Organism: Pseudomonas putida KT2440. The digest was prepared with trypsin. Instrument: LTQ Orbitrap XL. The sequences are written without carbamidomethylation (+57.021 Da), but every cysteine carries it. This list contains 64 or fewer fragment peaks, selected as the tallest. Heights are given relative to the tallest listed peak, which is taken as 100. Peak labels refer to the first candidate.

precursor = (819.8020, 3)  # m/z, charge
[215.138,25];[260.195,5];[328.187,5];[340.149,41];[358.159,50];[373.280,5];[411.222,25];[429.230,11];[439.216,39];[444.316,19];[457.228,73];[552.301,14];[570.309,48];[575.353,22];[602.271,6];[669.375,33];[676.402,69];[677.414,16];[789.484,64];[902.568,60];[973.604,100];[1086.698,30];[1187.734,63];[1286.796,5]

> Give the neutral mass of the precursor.
A neutral mass of 2456.384 Da follows from (m/z − 1.00728) × 3.

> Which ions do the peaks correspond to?
215.138 = a2 | 260.195 = y2 | 328.187 = internal LDV | 340.149 = b3-H2O | 358.159 = b3 | 373.280 = y3 | 429.230 = a4 | 439.216 = b4-H2O | 444.316 = y4 | 457.228 = b4 | 552.301 = b5-H2O | 570.309 = b5 | 575.353 = y5 | 669.375 = b6 | 676.402 = y6 | 789.484 = y7 | 902.568 = y8 | 973.604 = y9 | 1187.734 = y11 | 1286.796 = y12

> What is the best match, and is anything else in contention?
ELDVIVSTGEQVTIALLTMALIK (very strong)

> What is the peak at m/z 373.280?
The signal at m/z 373.280 corresponds to y3, namely the last 3 residues (LIK), charge 1+.

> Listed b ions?
b3, b4, b5 and b6.

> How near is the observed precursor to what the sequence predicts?
The deviation from the calculated m/z of 819.8010 is +1.2 ppm.